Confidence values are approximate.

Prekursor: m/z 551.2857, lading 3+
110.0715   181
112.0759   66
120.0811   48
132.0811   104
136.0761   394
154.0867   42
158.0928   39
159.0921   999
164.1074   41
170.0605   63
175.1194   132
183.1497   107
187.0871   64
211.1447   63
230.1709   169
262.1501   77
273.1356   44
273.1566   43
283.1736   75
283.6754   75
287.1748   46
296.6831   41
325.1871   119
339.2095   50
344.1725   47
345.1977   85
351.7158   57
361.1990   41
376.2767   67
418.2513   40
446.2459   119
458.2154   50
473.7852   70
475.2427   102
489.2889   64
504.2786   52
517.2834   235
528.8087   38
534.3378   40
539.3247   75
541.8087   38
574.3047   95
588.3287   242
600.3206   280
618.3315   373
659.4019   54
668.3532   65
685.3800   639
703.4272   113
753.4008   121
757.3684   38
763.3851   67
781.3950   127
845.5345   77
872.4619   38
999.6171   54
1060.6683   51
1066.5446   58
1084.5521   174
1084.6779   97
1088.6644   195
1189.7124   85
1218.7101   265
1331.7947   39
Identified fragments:
y1	175.1194
y2	361.1990
y3	475.2427
y4	588.3287
y5	685.3800
b1	345.1977
b2	446.2459
b3	517.2834
b4	618.3315
b5	781.3950
y1-NH3	158.0928
y2-NH3	344.1725
y3-NH3	458.2154
y5-NH3	668.3532
b4-H2O	600.3206
b5-H2O	763.3851
a2	418.2513
a3	489.2889
a5	753.4008
internal PL-CO	183.1497
internal PL	211.1447
internal PLN	325.1871
immonium Y	136.0761
immonium W	159.0921
cleaved tag	230.1709
Top candidate: [+229.1629]-DTATYWPLNWR (near certain, 99%)
Chemical formula: C75[13C]4H111N18[15N]O20
Share of listed intensity explained: 62%
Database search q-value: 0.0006
Protein: Putative E3 ubiquitin-protein ligase UBR7 (UBR7, Q8N806)
Order taken from the database: none

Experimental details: Sample: Homo sapiens. Sample conditions: strain: iPSC line with NKX2-1 GFP and SFTPC tdTomato reporters; material: iPSC-derived alveolar epithelial type 2 cells; genotype: doxycycline-inducible KRAS G12D in AAVS1; extract: whole proteome; tmt mix: doxycycline vs vehicle. The digestion used trypsin. Which instrument? Q Exactive HF-X. These are deconvoluted peaks, so an ion of higher charge, the precursor included, can appear at its 1+ m/z.